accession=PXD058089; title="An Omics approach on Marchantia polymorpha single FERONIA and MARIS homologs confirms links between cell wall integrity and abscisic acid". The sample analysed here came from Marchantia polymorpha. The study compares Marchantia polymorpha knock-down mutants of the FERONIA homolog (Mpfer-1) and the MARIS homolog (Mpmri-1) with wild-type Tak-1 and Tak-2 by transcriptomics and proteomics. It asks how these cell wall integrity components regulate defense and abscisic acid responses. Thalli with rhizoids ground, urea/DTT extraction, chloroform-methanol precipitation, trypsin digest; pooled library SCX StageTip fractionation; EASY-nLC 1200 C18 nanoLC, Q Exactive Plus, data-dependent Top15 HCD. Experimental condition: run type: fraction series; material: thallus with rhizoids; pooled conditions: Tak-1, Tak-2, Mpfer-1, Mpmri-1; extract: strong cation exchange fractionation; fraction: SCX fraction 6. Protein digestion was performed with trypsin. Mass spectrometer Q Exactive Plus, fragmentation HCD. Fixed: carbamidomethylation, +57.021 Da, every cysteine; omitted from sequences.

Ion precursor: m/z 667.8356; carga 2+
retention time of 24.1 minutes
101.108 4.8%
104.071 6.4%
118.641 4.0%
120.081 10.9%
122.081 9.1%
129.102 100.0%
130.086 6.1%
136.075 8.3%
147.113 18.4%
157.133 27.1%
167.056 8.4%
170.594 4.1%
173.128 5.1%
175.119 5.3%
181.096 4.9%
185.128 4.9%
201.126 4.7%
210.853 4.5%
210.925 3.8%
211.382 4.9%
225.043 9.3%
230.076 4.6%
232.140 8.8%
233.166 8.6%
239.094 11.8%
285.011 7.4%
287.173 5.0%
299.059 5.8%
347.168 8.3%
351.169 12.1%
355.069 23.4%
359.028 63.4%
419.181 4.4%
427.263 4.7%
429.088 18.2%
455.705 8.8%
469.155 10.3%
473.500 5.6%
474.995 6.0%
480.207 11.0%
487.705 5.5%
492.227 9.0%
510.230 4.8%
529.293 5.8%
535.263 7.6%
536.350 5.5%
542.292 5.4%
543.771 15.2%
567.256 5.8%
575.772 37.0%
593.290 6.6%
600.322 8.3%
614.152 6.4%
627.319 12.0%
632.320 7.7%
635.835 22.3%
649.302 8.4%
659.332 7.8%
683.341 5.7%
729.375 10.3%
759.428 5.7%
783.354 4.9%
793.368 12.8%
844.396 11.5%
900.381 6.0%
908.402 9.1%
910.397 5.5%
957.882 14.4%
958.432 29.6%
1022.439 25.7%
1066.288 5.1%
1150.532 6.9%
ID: ALKNDAELEGM[Oxidation]K
Match confidence: 99%
Alternative assignments: none
Modified residues: oxidation on M11 | Error: +1.4 ppm | Bonds covered: 9 of 11 | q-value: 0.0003 | Observed mass: 1333.657 Da | Residues whose order the peaks leave open: A6-E7, G10-M11
Labelled peaks:
| m/z | ion |
|---|---|
| 101.11 | immonium K |
| 129.10 | y1-H2O |
| 130.09 | y1-NH3 |
| 147.11 | y1 |
| 157.13 | a2 |
| 185.13 | b2 |
| 287.17 | y3-CH4SO |
| 351.17 | y3 |
| 427.26 | b4 |
| 480.21 | y4 |
| 529.29 | y5-CH4SO |
| 542.29 | b5 |
| 543.77 | y10-CH4SO++ |
| 567.26 | y10-NH3++ |
| 575.77 | y10++ |
| 593.29 | y5 |
| 632.32 | y11++ |
| 635.84 | prec-CH4SO++ |
| 659.33 | prec-NH3++ |
| 729.38 | y7-CH4SO |
| 793.37 | y7 |
| 908.40 | y8 |
| 1022.44 | y9 |
| 1150.53 | y10 |